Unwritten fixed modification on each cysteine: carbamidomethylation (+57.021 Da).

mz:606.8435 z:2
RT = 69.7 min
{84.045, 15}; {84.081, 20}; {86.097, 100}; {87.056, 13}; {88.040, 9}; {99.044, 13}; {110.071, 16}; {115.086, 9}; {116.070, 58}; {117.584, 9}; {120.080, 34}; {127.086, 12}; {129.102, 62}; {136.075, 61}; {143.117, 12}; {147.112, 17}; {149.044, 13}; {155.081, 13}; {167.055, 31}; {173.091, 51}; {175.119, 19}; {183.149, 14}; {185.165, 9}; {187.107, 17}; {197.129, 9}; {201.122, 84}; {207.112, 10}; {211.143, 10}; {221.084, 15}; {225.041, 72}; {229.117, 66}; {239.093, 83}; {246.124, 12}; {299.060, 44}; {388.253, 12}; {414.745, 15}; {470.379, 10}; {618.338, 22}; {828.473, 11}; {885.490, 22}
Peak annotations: 147.11 = y1, 388.25 = y4, 618.34 = y6, 828.47 = y8, 414.75 = y8++, 885.49 = y9, 229.12 = b2, 129.10 = y1-H2O, 88.04 = a1, 201.12 = a2, 84.05 = imm(E-H2O), 84.08 = imm(K-NH3), 86.10 = imm(L/I)
Peptide matches: {"DLVGPLTEGLAK": 0.99}
PTMs: none
Bond coverage: 6 of 11
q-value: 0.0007
Source protein: Putative 2,3-bisphosphoglycerate-independent phosphoglycerate mutase (apgM, A0A0K2GIS0)
Neutral mass: 1211.672 Da
Order taken from the database: D1-L2, P5-L6, T7-E8, G9-A11

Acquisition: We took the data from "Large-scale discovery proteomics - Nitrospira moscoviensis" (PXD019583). Taxonomy: Nitrospira moscoviensis. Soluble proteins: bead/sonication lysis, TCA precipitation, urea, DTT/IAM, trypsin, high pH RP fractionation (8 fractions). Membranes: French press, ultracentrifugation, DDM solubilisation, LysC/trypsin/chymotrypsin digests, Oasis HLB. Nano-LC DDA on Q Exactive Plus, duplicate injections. Experimental condition: run type: fraction series; strain: M-1; genome: NZ_CP011801.1; material: cells; medium: NOB mineral salts medium with nitrite; setting: membrane bioreactor, steady state; extract: soluble protein fraction, high pH reversed-phase fractionated; fraction: high pH fraction 4. Cleavage enzyme: trypsin.